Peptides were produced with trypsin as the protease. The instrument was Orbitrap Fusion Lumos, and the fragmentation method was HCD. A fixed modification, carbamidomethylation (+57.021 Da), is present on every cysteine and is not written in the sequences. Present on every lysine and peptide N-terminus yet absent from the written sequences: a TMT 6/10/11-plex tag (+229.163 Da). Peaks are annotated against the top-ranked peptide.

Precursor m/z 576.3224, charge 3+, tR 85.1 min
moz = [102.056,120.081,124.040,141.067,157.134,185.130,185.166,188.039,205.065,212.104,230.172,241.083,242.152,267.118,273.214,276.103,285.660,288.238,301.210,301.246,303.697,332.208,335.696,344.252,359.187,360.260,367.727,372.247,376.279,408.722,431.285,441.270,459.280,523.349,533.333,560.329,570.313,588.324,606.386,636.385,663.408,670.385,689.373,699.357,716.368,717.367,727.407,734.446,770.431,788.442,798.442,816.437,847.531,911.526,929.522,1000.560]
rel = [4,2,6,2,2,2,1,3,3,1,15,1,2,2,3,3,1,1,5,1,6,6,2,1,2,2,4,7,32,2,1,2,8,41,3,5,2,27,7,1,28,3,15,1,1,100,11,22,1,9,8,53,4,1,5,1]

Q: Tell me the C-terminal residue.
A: Lysine, symbol K.

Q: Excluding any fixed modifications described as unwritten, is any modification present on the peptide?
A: Yes, the peptide has oxidation on M10.

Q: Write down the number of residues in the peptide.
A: The peptide has 12 residues.

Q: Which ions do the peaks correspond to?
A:
mz,ion
376.28,y1 +K
523.35,y2 +F
670.39,y3 +M[Oxidation]
335.70,y3++
727.41,y4 +G
798.44,y5 +A
911.53,y6 +I
301.21,b1 +A
372.25,b2 +A
459.28,b3 +S
588.32,b4 +E
717.37,b5 +E
816.44,b6 +V
929.52,b7 +I
1000.56,b8 +A
606.39,y3-CH4SO
303.70,y3-CH4SO++
663.41,y4-CH4SO
734.45,y5-CH4SO
847.53,y6-CH4SO
441.27,b3-H2O
699.36,b5-H2O
273.21,a1
344.25,a2
431.29,a3
560.33,a4
689.37,a5
788.44,a6
157.13,internal-IA-CO
185.13,internal-IA
205.07,internal-GM[Oxidation]
242.15,internal-IAG
276.10,internal-AGM[Oxidation]
102.06,immonium E
120.08,immonium F
230.17,whole tag

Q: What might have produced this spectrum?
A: AASEEVIAGM[Oxidation]FK
Certainty: confident
Not ruled out: none close

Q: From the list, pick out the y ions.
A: y1, y2, y3, y4, y5 and y6.

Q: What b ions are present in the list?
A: b1, b2, b3, b4, b5, b6, b7 and b8.